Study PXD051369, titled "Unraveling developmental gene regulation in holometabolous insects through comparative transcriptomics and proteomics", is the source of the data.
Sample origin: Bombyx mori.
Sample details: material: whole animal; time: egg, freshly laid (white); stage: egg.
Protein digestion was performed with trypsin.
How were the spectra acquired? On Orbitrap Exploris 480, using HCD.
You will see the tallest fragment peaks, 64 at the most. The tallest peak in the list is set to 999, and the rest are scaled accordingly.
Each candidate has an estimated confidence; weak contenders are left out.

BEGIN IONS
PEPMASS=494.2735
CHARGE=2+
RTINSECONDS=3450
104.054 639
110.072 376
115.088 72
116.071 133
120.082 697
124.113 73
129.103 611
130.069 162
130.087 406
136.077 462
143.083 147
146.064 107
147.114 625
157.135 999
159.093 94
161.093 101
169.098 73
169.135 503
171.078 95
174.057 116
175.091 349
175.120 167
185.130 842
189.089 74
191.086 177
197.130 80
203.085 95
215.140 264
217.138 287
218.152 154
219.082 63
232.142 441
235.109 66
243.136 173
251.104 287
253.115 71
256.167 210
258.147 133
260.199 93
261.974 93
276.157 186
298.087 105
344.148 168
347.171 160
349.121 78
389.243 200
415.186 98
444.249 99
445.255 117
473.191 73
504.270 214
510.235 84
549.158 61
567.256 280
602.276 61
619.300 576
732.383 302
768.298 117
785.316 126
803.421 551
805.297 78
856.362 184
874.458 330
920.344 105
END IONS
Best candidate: LAALN[+0.9840]DIEK
Match probability: 0.99
PTMs: deamidation on N5
Matched intensity: 44%
Bonds covered: 8 of 8
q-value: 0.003
Protein: Transaldolase (Q1HPK3)
Protein positions: 277-285
Measured neutral mass: 986.532 Da
Residues whose order the peaks leave open: none
Marked peaks: [(157.135, "a2"), (185.130, "b2"), (147.114, "y1"), (129.103, "y1-H2O"), (619.300, "y5"), (803.421, "y7"), (130.087, "y1-NH3"), (874.458, "y8"), (732.383, "y6"), (504.270, "y4"), (256.167, "b3"), (389.243, "y3"), (276.157, "y2"), (344.148, "internal LN[+0.9840]D"), (258.147, "y2-H2O"), (415.186, "internal ALN[+0.9840]D"), (473.191, "internal N[+0.9840]DIE"), (602.276, "y5-NH3")]